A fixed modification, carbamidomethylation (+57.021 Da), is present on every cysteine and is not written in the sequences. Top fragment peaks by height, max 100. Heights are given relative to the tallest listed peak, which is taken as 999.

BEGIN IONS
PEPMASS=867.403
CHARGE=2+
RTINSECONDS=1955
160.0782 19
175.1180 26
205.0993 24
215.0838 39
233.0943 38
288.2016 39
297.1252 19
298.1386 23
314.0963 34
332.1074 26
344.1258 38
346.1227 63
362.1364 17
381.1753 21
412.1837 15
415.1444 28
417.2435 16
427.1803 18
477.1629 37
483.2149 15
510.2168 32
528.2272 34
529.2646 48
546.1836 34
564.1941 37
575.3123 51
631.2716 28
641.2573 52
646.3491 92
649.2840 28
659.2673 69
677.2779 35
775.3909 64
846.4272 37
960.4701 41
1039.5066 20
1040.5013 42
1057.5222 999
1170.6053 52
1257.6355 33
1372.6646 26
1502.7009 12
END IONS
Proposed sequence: MTEDSLPNAEAGTEIR (99%)
Mods: none
Bonds covered: 13 of 15
Protein match: Integral membrane protein (MSMEG_4209, A0QZZ8)
Position in protein: 1-16
Taxon: Mycolicibacterium smegmatis
Neutral mass: 1732.791 Da
Residues whose order the peaks leave open: M1-T2, G12-T13
Labelled peaks: y1 175.1180 | a2 205.0993 | b2-H2O 215.0838 | b2 233.0943 | y2 288.2016 | int EDS-H2O 314.0963 | int EDS 332.1074 | b3-H2O 344.1258 | int TED 346.1227 | b3 362.1364 | int PNAE 412.1837 | y3 417.2435 | b4 477.1629 | int PNAEA 483.2149 | y10^2 529.2646 | b5-H2O 546.1836 | b5 564.1941 | y5 575.3123 | y6 646.3491 | a6 649.2840 | b6-H2O 659.2673 | b6 677.2779 | y7 775.3909 | y8 846.4272 | y9 960.4701 | y10-H2O 1039.5066 | y10-NH3 1040.5013 | y10 1057.5222 | y11 1170.6053 | y12 1257.6355 | y13 1372.6646

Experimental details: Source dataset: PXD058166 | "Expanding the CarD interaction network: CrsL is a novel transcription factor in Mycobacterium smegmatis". The sample analysed here came from Mycolicibacterium smegmatis. Sample details: material: cells; genotype: CarD-FLAG; treatment: anhydrotetracycline induction; dose: 1 ng/mL anhydrotetracycline; time: stationary phase (24 h); medium: Middlebrook 7H9 with 0.2% glycerol and 0.05% Tween 80; extract: anti-FLAG immunoprecipitation eluate. Protease for the digest: trypsin. Instrument: Orbitrap Fusion Lumos (fragmentation by HCD).